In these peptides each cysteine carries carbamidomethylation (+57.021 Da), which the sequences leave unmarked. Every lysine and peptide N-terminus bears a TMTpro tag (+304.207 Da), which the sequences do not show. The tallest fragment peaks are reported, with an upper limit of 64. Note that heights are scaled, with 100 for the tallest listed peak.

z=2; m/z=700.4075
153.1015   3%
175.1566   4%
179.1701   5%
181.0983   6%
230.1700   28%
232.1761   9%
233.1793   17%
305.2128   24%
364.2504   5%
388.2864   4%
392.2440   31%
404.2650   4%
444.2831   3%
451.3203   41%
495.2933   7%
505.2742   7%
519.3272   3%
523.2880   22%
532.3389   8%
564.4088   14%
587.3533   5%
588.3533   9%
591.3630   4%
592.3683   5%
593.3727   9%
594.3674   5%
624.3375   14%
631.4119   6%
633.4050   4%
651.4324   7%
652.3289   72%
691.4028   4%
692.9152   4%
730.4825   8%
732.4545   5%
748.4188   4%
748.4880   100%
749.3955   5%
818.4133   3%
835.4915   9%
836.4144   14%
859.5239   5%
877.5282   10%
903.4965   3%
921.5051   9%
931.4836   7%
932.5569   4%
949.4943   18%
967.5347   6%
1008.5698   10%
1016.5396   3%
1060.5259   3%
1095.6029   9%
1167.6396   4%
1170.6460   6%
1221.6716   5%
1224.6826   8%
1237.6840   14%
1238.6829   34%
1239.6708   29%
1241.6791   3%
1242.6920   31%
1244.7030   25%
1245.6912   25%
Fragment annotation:
y1: 451.3203
y2: 564.4088
y3: 651.4324
y4: 748.4880
y5: 877.5282
y6: 1008.5698
b1: 392.2440
b2: 523.2880
b3: 652.3289
b4: 749.3955
b5: 836.4144
b6: 949.4943
y4-H2O: 730.4825
y5-H2O: 859.5239
b2-H2O: 505.2742
b5-H2O: 818.4133
b6-H2O: 931.4836
a1: 364.2504
a2: 495.2933
a3: 624.3375
a6: 921.5051
precursor-H2O²⁺: 691.4028
whole tag: 305.2128
Candidate sequences:
1. SMEPSLK, probability 0.99
Theoretical neutral mass: 1398.8038 Da | Error: -2.4 ppm | Matched intensity: 54% | Cleavages seen: 6 of 6 | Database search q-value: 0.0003 | From protein: Nck-associated protein 1-like (NCKAP1L, P55160) | Position in protein: 50-56 | Organism: Homo sapiens | Measured neutral mass: 1398.800 Da | Order taken from the database: none

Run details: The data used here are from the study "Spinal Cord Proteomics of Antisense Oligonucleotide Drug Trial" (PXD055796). Species of origin: Homo sapiens. Experimental condition: run type: fraction series; material: spinal cord tissue; extract: high-pH reversed-phase peptide fraction; fraction: 87. Proteolytic enzyme: trypsin. The peptide ions were fragmented by HCD; the mass spectrometer was Orbitrap Astral.